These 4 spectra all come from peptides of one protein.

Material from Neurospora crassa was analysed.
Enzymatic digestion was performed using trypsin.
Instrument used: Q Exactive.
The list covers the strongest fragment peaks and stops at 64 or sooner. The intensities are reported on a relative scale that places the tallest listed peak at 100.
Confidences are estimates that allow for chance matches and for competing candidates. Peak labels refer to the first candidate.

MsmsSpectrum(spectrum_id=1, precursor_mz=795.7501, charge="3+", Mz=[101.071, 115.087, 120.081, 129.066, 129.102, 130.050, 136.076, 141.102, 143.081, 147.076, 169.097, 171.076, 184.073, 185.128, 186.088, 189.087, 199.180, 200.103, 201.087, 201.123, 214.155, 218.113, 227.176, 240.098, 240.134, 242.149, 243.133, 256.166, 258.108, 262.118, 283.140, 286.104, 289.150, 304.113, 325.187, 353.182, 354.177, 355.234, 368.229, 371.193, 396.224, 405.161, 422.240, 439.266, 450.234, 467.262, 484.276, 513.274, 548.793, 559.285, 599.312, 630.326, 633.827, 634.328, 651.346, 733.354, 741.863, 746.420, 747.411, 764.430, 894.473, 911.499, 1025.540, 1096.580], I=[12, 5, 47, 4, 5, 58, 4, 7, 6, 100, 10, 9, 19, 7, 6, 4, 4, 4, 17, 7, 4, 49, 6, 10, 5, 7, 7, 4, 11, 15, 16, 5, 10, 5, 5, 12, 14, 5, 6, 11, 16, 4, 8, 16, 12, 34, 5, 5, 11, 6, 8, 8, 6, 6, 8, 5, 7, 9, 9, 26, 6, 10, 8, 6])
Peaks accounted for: {"147.08": "y(1)+", "218.11": "y(2)+", "289.15": "y(3)+", "169.10": "b(2)+", "240.13": "b(3)+", "354.18": "b(4)+", "467.26": "b(5)+", "651.35": "b(7)+", "764.43": "b(8)+", "911.50": "b(9)+", "1025.54": "b(10)+", "1096.58": "b(11)+", "129.07": "y(1)-H2O+", "130.05": "y(1)-NH3+", "200.10": "y(2)-H2O+", "201.09": "y(2)-NH3+", "450.23": "b(5)-NH3+", "746.42": "b(8)-H2O+", "894.47": "b(9)-NH3+", "141.10": "a(2)+", "439.27": "a(5)+", "115.09": "internal-AA-CO", "143.08": "internal-AA", "171.08": "internal-TS-H2O", "185.13": "internal-LA", "186.09": "internal-AN", "189.09": "internal-TS", "199.18": "internal-LL-CO", "201.12": "internal-SI", "214.16": "internal-QL-CO", "227.18": "internal-LL", "240.10": "internal-EQ-H2O", "242.15": "internal-QL", "243.13": "internal-IE", "256.17": "internal-LAA", "258.11": "internal-EQ", "262.12": "internal-FN", "283.14": "internal-PAN", "286.10": "internal-STD-H2O", "304.11": "internal-STD", "325.19": "internal-NLP", "353.18": "internal-IEQ-H2O", "355.23": "internal-QLL", "371.19": "internal-IEQ", "396.22": "internal-PANL", "405.16": "internal-TSTD", "484.28": "internal-IEQL", "559.29": "internal-PSIFN", "630.33": "internal-PSIFNA", "101.07": "Imm-Q", "120.08": "Imm-F"}
Candidate: APANLPSIFNATSTDIEQLLAAQ
Estimated probability: 0.99

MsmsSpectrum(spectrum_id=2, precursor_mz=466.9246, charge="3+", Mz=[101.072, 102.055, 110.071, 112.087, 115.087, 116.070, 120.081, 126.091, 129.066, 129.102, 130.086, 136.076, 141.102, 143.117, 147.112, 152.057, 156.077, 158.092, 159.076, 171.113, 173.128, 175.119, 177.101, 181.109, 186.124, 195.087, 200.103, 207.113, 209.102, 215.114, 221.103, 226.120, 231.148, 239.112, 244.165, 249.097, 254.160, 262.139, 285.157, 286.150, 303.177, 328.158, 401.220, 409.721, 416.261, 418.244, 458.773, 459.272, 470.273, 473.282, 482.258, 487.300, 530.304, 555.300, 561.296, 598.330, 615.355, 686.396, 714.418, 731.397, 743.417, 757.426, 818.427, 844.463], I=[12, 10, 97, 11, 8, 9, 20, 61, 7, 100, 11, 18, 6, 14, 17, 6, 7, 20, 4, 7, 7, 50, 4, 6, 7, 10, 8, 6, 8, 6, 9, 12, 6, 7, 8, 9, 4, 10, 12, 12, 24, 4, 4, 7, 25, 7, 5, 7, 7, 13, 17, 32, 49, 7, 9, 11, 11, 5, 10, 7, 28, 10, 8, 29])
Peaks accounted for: {"175.12": "y(1)+", "303.18": "y(3)+", "416.26": "y(4)+", "487.30": "y(5)+", "615.36": "y(6)+", "686.40": "y(7)+", "743.42": "y(8)+", "844.46": "y(9)+", "418.24": "b(4)+", "555.30": "b(5)+", "158.09": "y(1)-NH3+", "215.11": "y(2)-NH3+", "286.15": "y(3)-NH3+", "470.27": "y(5)-NH3+", "598.33": "y(6)-NH3+", "482.26": "y(10)-H2O++", "401.22": "b(4)-NH3+", "129.07": "internal-GA", "159.08": "internal-TG", "181.11": "internal-AH-CO", "200.10": "internal-AQ", "209.10": "internal-AH", "221.10": "internal-HT-H2O", "239.11": "internal-HT", "101.07": "Imm-Q", "110.07": "Imm-H", "112.09": "Imm-R-NH3", "120.08": "Imm-F"}
Candidate: KFAAHTGAQAIAGR
Estimated probability: 0.99

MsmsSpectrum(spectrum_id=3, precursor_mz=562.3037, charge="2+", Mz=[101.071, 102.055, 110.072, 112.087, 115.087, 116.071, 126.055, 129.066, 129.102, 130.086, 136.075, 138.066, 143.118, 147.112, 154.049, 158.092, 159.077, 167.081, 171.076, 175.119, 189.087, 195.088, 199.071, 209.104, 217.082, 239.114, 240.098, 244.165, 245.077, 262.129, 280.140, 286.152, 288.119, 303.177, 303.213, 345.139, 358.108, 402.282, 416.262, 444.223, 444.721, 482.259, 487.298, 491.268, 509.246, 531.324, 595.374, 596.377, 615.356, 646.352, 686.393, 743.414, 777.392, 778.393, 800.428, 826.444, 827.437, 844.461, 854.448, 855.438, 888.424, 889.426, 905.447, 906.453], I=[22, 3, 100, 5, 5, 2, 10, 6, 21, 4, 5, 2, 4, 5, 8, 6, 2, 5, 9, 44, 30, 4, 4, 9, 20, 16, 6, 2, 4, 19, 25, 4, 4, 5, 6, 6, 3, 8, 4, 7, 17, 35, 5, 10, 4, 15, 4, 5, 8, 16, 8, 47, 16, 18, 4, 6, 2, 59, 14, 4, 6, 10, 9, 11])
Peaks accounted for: {"175.12": "y(1)+", "303.18": "y(3)+", "416.26": "y(4)+", "487.30": "y(5)+", "615.36": "y(6)+", "686.39": "y(7)+", "743.41": "y(8)+", "844.46": "y(9)+", "491.27": "y(10)++", "280.14": "b(3)+", "509.25": "b(6)+", "158.09": "y(1)-NH3+", "286.15": "y(3)-NH3+", "826.44": "y(9)-H2O+", "827.44": "y(9)-NH3+", "482.26": "y(10)-H2O++", "262.13": "b(3)-H2O+", "115.09": "a(2)+", "129.07": "internal-GA", "159.08": "internal-TG", "209.10": "internal-AH", "239.11": "internal-HT", "101.07": "Imm-Q", "110.07": "Imm-H", "112.09": "Imm-R-NH3"}
Candidate: AAHTGAQAIAGR
Estimated probability: 0.99

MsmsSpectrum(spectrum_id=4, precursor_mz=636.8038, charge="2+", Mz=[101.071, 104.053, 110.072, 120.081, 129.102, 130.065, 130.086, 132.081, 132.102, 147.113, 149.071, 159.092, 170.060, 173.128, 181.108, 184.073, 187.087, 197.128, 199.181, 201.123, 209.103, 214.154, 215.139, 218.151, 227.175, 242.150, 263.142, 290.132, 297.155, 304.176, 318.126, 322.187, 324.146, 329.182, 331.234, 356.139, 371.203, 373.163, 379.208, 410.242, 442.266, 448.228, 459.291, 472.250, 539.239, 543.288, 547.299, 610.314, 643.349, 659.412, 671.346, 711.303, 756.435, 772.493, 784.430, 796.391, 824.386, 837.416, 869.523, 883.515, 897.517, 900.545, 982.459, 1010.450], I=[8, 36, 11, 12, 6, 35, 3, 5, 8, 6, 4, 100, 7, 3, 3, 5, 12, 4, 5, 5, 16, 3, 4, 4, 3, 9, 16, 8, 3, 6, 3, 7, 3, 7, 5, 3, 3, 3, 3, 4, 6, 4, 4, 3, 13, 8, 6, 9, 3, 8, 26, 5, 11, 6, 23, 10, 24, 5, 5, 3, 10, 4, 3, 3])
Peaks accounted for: {"132.10": "y(1)+", "263.14": "y(2)+", "209.10": "b(2)+", "322.19": "b(3)+", "379.21": "b(4)+", "539.24": "b(5)+", "824.39": "b(7)+", "304.18": "b(3)-H2O+", "181.11": "a(2)+", "796.39": "a(7)+", "242.15": "internal-AIG", "290.13": "internal-WM-CO", "318.13": "internal-WM", "373.16": "internal-WW", "104.05": "Imm-M", "110.07": "Imm-H", "159.09": "Imm-W"}
Candidate: HAIGC(cam)VWWML
Estimated probability: 0.99

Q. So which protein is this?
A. Small ribosomal subunit protein uS11 (rps-0, Q01291).

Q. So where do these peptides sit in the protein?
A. APANLPSIFNATSTDIEQLLAAQ (2-24), KFAAHTGAQAIAGR (91-104), AAHTGAQAIAGR (93-104), HAIGCVWWML (171-180).

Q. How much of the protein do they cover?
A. 47 of 290 residues, which is 16%.